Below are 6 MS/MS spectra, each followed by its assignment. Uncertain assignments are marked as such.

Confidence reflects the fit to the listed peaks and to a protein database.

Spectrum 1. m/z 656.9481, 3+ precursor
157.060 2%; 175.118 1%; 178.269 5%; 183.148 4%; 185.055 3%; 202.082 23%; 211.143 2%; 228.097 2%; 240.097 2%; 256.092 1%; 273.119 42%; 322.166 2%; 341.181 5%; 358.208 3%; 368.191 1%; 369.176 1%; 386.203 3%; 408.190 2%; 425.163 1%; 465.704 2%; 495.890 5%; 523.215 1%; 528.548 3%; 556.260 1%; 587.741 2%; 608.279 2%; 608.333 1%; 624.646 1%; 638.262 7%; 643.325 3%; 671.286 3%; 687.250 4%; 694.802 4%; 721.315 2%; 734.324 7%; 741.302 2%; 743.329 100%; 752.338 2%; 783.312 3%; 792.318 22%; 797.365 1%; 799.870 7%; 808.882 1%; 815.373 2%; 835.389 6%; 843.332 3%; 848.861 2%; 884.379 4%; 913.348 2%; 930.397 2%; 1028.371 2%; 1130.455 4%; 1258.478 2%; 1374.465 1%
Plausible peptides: {"SNALPLTEDDGDERNS[Phospho]R": 0.99}
PTMs: phosphorylation on S16
Measured neutral mass: 1967.822 Da
Explained peaks:
157.060 2% <unassigned>; 175.118 1% <y1>; 178.269 5% <unassigned>; 183.148 4% <internal-LP-CO>; 185.055 3% <b2-NH3>; 202.082 23% <b2>; 211.143 2% <internal-LP>; 228.097 2% <unassigned>; 240.097 2% <unassigned>; 256.092 1% <b3-NH3>; 273.119 42% <b3>; 322.166 2% <y5-H3PO4^2>; 341.181 5% <unassigned>; 358.208 3% <a4>; 368.191 1% <b4-H2O>; 369.176 1% <b4-NH3>; 386.203 3% <b4>; 408.190 2% <y7-H3PO4^2>; 425.163 1% <unassigned>; 465.704 2% <y8-H3PO4^2>; 495.890 5% <unassigned>; 523.215 1% <y9-H3PO4^2>; 528.548 3% <unassigned>; 556.260 1% <internal-PLTED>; 587.741 2% <y10-H3PO4^2>; 608.279 2% <unassigned>; 608.333 1% <unassigned>; 624.646 1% <unassigned>; 638.262 7% <y11-H3PO4^2>; 643.325 3% <y5-H3PO4>; 671.286 3% <internal-PLTEDD>; 687.250 4% <y11^2>; 694.802 4% <y12-H3PO4^2>; 721.315 2% <unassigned>; 734.324 7% <unassigned>; 741.302 2% <y5>; 743.329 100% <y13-H3PO4^2>; 752.338 2% <unassigned>; 783.312 3% <y13-H2O^2>; 792.318 22% <y13^2>; 797.365 1% <unassigned>; 799.870 7% <y14-H3PO4^2>; 808.882 1% <unassigned>; 815.373 2% <y7-H3PO4>; 835.389 6% <y15-H3PO4^2>; 843.332 3% <unassigned>; 848.861 2% <y14^2>; 884.379 4% <y15^2>; 913.348 2% <y7>; 930.397 2% <y8-H3PO4>; 1028.371 2% <y8>; 1130.455 4% <unassigned>; 1258.478 2% <unassigned>; 1374.465 1% <unassigned>

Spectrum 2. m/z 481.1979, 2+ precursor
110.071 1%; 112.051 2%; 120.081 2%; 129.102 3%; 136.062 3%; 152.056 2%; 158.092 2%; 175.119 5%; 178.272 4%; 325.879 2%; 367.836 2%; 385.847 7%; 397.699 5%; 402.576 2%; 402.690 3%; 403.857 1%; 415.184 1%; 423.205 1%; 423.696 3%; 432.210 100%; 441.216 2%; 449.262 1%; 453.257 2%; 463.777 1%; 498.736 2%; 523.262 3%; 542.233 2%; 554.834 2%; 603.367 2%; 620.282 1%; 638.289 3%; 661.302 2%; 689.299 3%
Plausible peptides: {"S[Phospho]RDNSFR": 0.99}
PTMs: phosphorylation on S1
Measured neutral mass: 960.381 Da
Explained peaks:
110.071 1% <unassigned>; 112.051 2% <unassigned>; 120.081 2% <imm. F>; 129.102 3% <unassigned>; 136.062 3% <unassigned>; 152.056 2% <unassigned>; 158.092 2% <y1-NH3>; 175.119 5% <y1>; 178.272 4% <unassigned>; 325.879 2% <unassigned>; 367.836 2% <unassigned>; 385.847 7% <unassigned>; 397.699 5% <y6^2>; 402.576 2% <unassigned>; 402.690 3% <unassigned>; 403.857 1% <unassigned>; 415.184 1% <unassigned>; 423.205 1% <unassigned>; 423.696 3% <unassigned>; 432.210 100% <precursor-H3PO4^2>; 441.216 2% <unassigned>; 449.262 1% <unassigned>; 453.257 2% <unassigned>; 463.777 1% <unassigned>; 498.736 2% <unassigned>; 523.262 3% <y4>; 542.233 2% <b5-H3PO4>; 554.834 2% <unassigned>; 603.367 2% <unassigned>; 620.282 1% <y5-H2O>; 638.289 3% <y5>; 661.302 2% <unassigned>; 689.299 3% <b6-H3PO4>

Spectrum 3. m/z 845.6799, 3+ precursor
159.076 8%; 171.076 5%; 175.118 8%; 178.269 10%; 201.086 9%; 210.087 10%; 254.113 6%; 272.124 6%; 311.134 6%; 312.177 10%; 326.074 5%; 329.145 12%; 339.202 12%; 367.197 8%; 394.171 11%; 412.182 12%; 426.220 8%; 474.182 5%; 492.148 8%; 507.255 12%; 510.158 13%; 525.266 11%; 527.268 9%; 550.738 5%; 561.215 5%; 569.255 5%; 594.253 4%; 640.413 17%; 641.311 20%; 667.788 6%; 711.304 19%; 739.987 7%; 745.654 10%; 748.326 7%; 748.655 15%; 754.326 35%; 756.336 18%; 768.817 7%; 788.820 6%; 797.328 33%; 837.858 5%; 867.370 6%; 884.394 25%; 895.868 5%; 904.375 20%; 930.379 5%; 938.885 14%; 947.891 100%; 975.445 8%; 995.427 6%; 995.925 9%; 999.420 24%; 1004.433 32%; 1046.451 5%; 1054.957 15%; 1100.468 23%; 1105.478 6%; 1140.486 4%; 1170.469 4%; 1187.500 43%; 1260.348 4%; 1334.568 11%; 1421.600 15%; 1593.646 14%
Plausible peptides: {"ASS[Phospho]TTISDVGDSFSTDQDNTNHR": 0.75, "AS[Phospho]STTISDVGDSFSTDQDNTNHR": 0.20}
Too few site-determining ions to place the modification firmly.
Measured neutral mass: 2534.018 Da
Explained peaks (first sequence):
159.076 8% <b2>; 171.076 5% <unassigned>; 175.118 8% <y1>; 178.269 10% <unassigned>; 201.086 9% <unassigned>; 210.087 10% <unassigned>; 254.113 6% <unassigned>; 272.124 6% <internal-DVG>; 311.134 6% <unassigned>; 312.177 10% <y2>; 326.074 5% <b3>; 329.145 12% <b4-H3PO4>; 339.202 12% <unassigned>; 367.197 8% <unassigned>; 394.171 11% <unassigned>; 412.182 12% <unassigned>; 426.220 8% <y3>; 474.182 5% <unassigned>; 492.148 8% <unassigned>; 507.255 12% <unassigned>; 510.158 13% <b5-H2O>; 525.266 11% <unassigned>; 527.268 9% <y4>; 550.738 5% <y9^2>; 561.215 5% <unassigned>; 569.255 5% <unassigned>; 594.253 4% <y10^2>; 640.413 17% <unassigned>; 641.311 20% <y5>; 667.788 6% <y11^2>; 711.304 19% <y12^2>; 739.987 7% <unassigned>; 745.654 10% <unassigned>; 748.326 7% <unassigned>; 748.655 15% <unassigned>; 754.326 35% <unassigned>; 756.336 18% <y6>; 768.817 7% <y13^2>; 788.820 6% <y14-NH3^2>; 797.328 33% <y14^2>; 837.858 5% <y15-H2O^2>; 867.370 6% <y7-NH3>; 884.394 25% <y7>; 895.868 5% <y16-NH3^2>; 904.375 20% <y16^2>; 930.379 5% <unassigned>; 938.885 14% <y17-H2O^2>; 947.891 100% <y17^2>; 975.445 8% <unassigned>; 995.427 6% <y18-H2O^2>; 995.925 9% <y18-NH3^2>; 999.420 24% <unassigned>; 1004.433 32% <y18^2>; 1046.451 5% <y19-NH3^2>; 1054.957 15% <y19^2>; 1100.468 23% <y9>; 1105.478 6% <y20^2>; 1140.486 4% <unassigned>; 1170.469 4% <y10-NH3>; 1187.500 43% <y10>; 1260.348 4% <unassigned>; 1334.568 11% <y11>; 1421.600 15% <y12>; 1593.646 14% <y14>

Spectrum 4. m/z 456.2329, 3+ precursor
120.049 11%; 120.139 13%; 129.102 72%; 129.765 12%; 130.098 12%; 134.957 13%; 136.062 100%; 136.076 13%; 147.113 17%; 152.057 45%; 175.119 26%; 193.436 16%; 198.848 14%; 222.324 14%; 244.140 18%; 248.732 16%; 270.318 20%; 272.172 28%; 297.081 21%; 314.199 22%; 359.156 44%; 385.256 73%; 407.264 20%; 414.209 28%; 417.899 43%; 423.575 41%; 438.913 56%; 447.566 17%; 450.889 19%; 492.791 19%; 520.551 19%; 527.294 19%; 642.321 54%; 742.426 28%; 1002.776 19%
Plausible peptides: {"RSS[Phospho]TIDNKLPR": 0.60, "RSST[Phospho]IDNKLPR": 0.30, "RS[Phospho]STIDNKLPR": 0.10}
Too few site-determining ions to place the modification firmly.
Measured neutral mass: 1365.677 Da
Explained peaks (first sequence):
120.049 11% <unassigned>; 120.139 13% <unassigned>; 129.102 72% <unassigned>; 129.765 12% <unassigned>; 130.098 12% <unassigned>; 134.957 13% <unassigned>; 136.062 100% <unassigned>; 136.076 13% <unassigned>; 147.113 17% <unassigned>; 152.057 45% <unassigned>; 175.119 26% <y1>; 193.436 16% <unassigned>; 198.848 14% <unassigned>; 222.324 14% <unassigned>; 244.140 18% <b2>; 248.732 16% <unassigned>; 270.318 20% <unassigned>; 272.172 28% <y2>; 297.081 21% <unassigned>; 314.199 22% <y5^2>; 359.156 44% <unassigned>; 385.256 73% <y3>; 407.264 20% <unassigned>; 414.209 28% <b4-H3PO4>; 417.899 43% <unassigned>; 423.575 41% <precursor-H3PO4^3>; 438.913 56% <unassigned>; 447.566 17% <unassigned>; 450.889 19% <unassigned>; 492.791 19% <unassigned>; 520.551 19% <unassigned>; 527.294 19% <b5-H3PO4>; 642.321 54% <b6-H3PO4>; 742.426 28% <y6>; 1002.776 19% <unassigned>

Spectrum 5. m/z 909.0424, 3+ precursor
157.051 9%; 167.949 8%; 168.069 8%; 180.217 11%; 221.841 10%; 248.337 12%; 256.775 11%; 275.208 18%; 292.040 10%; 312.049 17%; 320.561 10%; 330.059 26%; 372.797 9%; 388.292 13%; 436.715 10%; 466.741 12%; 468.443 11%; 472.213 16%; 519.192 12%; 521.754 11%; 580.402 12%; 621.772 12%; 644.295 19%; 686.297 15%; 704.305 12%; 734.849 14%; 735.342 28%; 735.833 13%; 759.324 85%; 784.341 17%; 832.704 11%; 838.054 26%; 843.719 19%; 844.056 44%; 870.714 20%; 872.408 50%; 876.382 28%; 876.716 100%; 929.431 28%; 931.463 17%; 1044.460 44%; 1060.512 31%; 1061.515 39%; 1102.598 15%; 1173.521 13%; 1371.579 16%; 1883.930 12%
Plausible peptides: not identified
Measured neutral mass: 2724.105 Da

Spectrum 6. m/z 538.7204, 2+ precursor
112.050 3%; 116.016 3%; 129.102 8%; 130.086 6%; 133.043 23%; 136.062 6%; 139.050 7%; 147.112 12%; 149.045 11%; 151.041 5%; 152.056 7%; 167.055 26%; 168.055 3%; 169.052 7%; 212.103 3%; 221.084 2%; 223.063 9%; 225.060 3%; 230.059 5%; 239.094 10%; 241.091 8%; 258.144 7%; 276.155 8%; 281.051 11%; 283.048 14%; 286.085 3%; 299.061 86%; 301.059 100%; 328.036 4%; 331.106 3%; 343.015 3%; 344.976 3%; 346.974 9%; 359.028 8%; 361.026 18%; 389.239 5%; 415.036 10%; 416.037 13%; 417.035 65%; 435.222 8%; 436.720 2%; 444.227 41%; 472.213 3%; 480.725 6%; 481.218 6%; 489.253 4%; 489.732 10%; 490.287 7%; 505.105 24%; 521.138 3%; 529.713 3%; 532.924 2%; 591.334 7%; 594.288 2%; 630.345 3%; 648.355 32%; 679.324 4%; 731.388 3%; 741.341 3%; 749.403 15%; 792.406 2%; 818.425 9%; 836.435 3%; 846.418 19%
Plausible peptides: {"C[Carbamidomethyl]S[Phospho]TGTTLEK": 0.99}
PTMs: carbamidomethylation on C1 and phosphorylation on S2
Measured neutral mass: 1075.426 Da
Explained peaks:
112.050 3% <unassigned>; 116.016 3% <unassigned>; 129.102 8% <y1-H2O>; 130.086 6% <y1-NH3>; 133.043 23% <a1>; 136.062 6% <unassigned>; 139.050 7% <unassigned>; 147.112 12% <y1>; 149.045 11% <unassigned>; 151.041 5% <unassigned>; 152.056 7% <unassigned>; 167.055 26% <unassigned>; 168.055 3% <unassigned>; 169.052 7% <unassigned>; 212.103 3% <unassigned>; 221.084 2% <unassigned>; 223.063 9% <unassigned>; 225.060 3% <unassigned>; 230.059 5% <b2-H3PO4>; 239.094 10% <unassigned>; 241.091 8% <unassigned>; 258.144 7% <y2-H2O>; 276.155 8% <y2>; 281.051 11% <unassigned>; 283.048 14% <unassigned>; 286.085 3% <unassigned>; 299.061 86% <unassigned>; 301.059 100% <unassigned>; 328.036 4% <b2>; 331.106 3% <b3-H3PO4>; 343.015 3% <unassigned>; 344.976 3% <unassigned>; 346.974 9% <unassigned>; 359.028 8% <unassigned>; 361.026 18% <unassigned>; 389.239 5% <y3>; 415.036 10% <unassigned>; 416.037 13% <unassigned>; 417.035 65% <unassigned>; 435.222 8% <unassigned>; 436.720 2% <unassigned>; 444.227 41% <unassigned>; 472.213 3% <unassigned>; 480.725 6% <unassigned>; 481.218 6% <unassigned>; 489.253 4% <unassigned>; 489.732 10% <precursor-H3PO4^2>; 490.287 7% <y4>; 505.105 24% <unassigned>; 521.138 3% <unassigned>; 529.713 3% <precursor-H2O^2>; 532.924 2% <unassigned>; 591.334 7% <y5>; 594.288 2% <unassigned>; 630.345 3% <y6-H2O>; 648.355 32% <y6>; 679.324 4% <unassigned>; 731.388 3% <y7-H2O>; 741.341 3% <unassigned>; 749.403 15% <y7>; 792.406 2% <unassigned>; 818.425 9% <y8-H3PO4>; 836.435 3% <unassigned>; 846.418 19% <unassigned>

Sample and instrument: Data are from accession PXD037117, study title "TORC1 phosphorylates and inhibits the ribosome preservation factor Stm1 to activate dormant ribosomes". Species listed for the study: Saccharomyces cerevisiae and Homo sapiens. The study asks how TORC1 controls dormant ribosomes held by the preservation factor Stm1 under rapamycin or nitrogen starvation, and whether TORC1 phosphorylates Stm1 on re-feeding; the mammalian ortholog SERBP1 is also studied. Acquisition instrument: Orbitrap Fusion Lumos.